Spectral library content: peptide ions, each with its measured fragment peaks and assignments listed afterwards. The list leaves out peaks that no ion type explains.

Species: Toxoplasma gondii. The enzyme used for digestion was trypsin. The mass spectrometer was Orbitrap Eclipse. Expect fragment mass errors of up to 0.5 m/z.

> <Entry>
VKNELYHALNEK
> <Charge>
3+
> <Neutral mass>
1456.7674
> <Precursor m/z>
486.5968
m/z,intensità,assegnazione
110.15,0.158,Imm-H
129.10,1.000,y_1-H2O
147.18,0.148,y_1
258.21,0.066,y_2-H2O
276.16,0.045,y_2
356.34,0.152,y_6^2
357.20,0.165,b_9^3
372.23,0.049,y_3-H2O
390.23,0.092,y_3
453.83,0.252,y_11^3
494.46,0.109,y_8^2
503.41,0.113,y_4
574.40,0.248,y_5
575.38,0.095,y_5 M+1
584.37,0.042,b_5
616.02,0.343,y_10^2
680.09,0.200,y_11^2
711.47,0.240,y_6
712.46,0.074,y_6 M+1
874.57,0.202,y_7
875.52,0.104,y_7 M+1
987.64,0.094,y_8
988.58,0.049,y_8 M+1
END
Match confidence: 0.99

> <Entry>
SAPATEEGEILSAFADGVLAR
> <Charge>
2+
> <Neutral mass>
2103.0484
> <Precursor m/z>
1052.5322
m/z,intensità,assegnazione
175.16,0.181,y_1
246.15,0.157,y_2
359.29,0.287,y_3
515.37,0.720,y_5
630.42,0.180,y_6
684.46,0.265,y_7-NH3
701.50,0.297,y_7
848.54,0.342,y_8
919.53,0.488,y_9
973.80,0.532,y_19^2
985.59,0.184,b_10
1006.58,0.964,y_10
1007.67,0.609,y_10 M+1
1043.68,0.174,prec-H2O^2
1080.61,0.161,b_11-H2O
1119.71,1.000,y_11
1120.75,0.714,y_11 M+1
1232.86,0.534,y_12
1233.84,0.381,y_12 M+1
1418.93,0.654,y_14
1419.85,0.391,y_14 M+1
1547.96,0.321,y_15
1548.90,0.243,y_15 M+1
1676.98,0.208,y_16
1677.98,0.175,y_16 M+1
END
Match confidence: 0.99

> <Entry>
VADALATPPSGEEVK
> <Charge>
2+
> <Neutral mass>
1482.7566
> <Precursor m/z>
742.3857
m/z,intensità,assegnazione
143.12,0.046,a_2
147.17,0.041,y_1
171.10,0.092,b_2
258.10,0.115,a_3
286.23,0.179,b_3
329.22,0.080,a_4
357.20,0.215,b_4
375.34,0.028,y_3
442.32,0.158,a_5
470.30,0.108,b_5
471.42,0.044,b_5 M+1
513.43,0.041,a_6
541.34,0.038,b_6
624.39,0.048,b_7-H2O
642.53,0.034,b_7
648.48,0.044,y_6
733.44,0.086,prec-H2O^2
745.51,0.121,y_7
746.41,0.038,y_7 M+1
824.52,0.042,y_8-H2O
842.54,1.000,y_8
843.57,0.474,y_8 M+1
925.55,0.031,y_9-H2O
943.58,0.280,y_9
944.58,0.176,y_9 M+1
996.58,0.097,y_10-H2O
1014.64,0.340,y_10
1015.64,0.202,y_10 M+1
1127.73,0.112,y_11
1128.77,0.075,y_11 M+1
END
Match confidence: 0.99

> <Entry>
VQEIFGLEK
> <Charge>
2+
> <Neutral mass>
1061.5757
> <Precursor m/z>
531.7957
m/z,intensità,assegnazione
86.06,1.000,Imm-L/I
120.05,0.607,Imm-F
147.05,0.133,y_1
211.16,0.286,b_2-NH3
228.14,0.384,b_2
276.14,0.261,y_2
340.22,0.148,b_3-NH3
357.32,0.278,b_3
389.16,0.143,y_3
446.32,0.261,y_4
522.51,0.580,prec-H2O^2
593.40,0.408,y_5
594.47,0.123,y_5 M+1
706.48,0.194,y_6
835.51,0.795,y_7
836.61,0.333,y_7 M+1
963.67,0.171,y_8
END
Match confidence: 0.99

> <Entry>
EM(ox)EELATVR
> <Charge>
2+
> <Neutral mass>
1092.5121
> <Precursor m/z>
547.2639
m/z,intensità,assegnazione
86.12,0.182,Imm-L/I
175.11,0.258,y_1
257.25,0.052,y_2-NH3
259.09,0.783,b_2-H2O
274.27,0.138,y_2
277.15,0.120,b_2
375.23,0.392,y_3
376.16,0.070,y_3 M+1
388.11,0.305,b_3-H2O
389.13,0.070,b_3-H2O M+1
446.37,0.967,y_4
447.29,0.220,y_4 M+1
517.17,0.332,b_4-H2O
518.21,0.043,b_4-H2O M+1
559.41,0.766,y_5
560.36,0.193,y_5 M+1
670.35,0.083,y_6-H2O
688.49,0.506,y_6
689.42,0.206,y_6 M+1
799.49,0.222,y_7-H2O
800.52,0.082,y_7-H2O M+1
817.51,1.000,y_7
818.50,0.421,y_7 M+1
END
Match confidence: 0.99